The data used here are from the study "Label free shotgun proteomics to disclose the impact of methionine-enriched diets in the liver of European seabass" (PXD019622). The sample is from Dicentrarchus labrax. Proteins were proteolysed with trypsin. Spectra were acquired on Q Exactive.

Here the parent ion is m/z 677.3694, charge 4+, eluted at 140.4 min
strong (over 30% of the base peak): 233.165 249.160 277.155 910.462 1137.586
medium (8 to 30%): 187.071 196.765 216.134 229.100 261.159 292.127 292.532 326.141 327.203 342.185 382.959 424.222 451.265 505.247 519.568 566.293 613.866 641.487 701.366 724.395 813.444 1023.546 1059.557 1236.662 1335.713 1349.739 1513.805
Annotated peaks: a(2) at 249.160, b(2) at 277.155, y(7) at 910.462, y(9) at 1137.586, internal LF-CO at 233.165, internal PMIY at 505.247, y(11) at 1349.739, y(8) at 1023.546, internal PMI at 342.185, internal PM at 229.100, y(13)^2 at 813.444, y(10) at 1236.662, b(3) at 424.222, y(4) at 566.293, internal LF at 261.159, y(3) at 451.265, internal SK at 216.134, internal LVN at 327.203
Best candidate: YLFLTSKPMIYLVNLSEKDYIR (prob. 90%)
Chemical formula: C128H200N28O34S
Intensity explained: 73%
Bonds covered: 10 of 21
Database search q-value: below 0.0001